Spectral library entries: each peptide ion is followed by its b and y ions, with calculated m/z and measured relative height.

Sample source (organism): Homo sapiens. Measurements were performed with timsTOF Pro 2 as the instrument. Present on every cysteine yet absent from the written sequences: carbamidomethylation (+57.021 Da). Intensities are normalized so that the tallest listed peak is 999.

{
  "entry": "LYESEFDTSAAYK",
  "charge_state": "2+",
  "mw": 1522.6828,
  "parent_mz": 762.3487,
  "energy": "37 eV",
  "msms": [[277.155,999,"b2"],[406.197,745,"b3"],[452.250,200,"y4"],[493.229,563,"b4"],[539.282,418,"y5"],[640.330,799,"y6"],[755.357,763,"y7"],[769.340,236,"b6"],[902.425,436,"y8"],[1031.468,200,"y9"],[1118.500,726,"y10"],[1247.543,182,"y11"]]
}

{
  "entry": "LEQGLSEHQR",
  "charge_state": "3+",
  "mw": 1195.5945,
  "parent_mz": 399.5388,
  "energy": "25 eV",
  "msms": [[243.134,386,"b2"],[303.178,219,"y2"],[385.201,386,"y6++"],[413.712,456,"y7++"],[428.214,491,"b4"],[440.236,491,"y3"],[477.741,780,"y8++"],[542.263,430,"y9++"],[569.279,219,"y4"],[656.311,999,"y5"],[769.395,184,"y6"],[826.417,394,"y7"]]
}

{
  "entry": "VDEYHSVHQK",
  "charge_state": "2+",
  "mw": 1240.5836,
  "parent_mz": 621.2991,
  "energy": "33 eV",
  "msms": [[275.171,999,"y2"],[344.145,856,"b3"],[412.230,428,"y3"],[507.209,897,"b4"],[598.331,224,"y5"],[731.299,224,"b6"],[735.390,326,"y6"],[830.368,204,"b7"],[898.453,408,"y7"]]
}

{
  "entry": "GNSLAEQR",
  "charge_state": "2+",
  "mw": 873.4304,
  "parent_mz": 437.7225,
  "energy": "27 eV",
  "msms": [[259.104,207,"b3"],[303.178,313,"y2"],[432.220,292,"y3"],[443.225,174,"b5"],[503.257,999,"y4"],[616.341,428,"y5"],[703.373,385,"y6"]]
}

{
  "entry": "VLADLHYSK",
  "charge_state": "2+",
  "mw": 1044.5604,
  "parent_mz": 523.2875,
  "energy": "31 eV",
  "msms": [[213.160,113,"b2"],[234.145,189,"y2"],[284.197,203,"b3"],[397.208,217,"y3"],[399.224,160,"b4"],[512.308,250,"b5"],[534.267,283,"y4"],[647.351,485,"y5"],[649.367,104,"b6"],[762.378,118,"y6"],[833.415,999,"y7"],[946.499,198,"y8"]]
}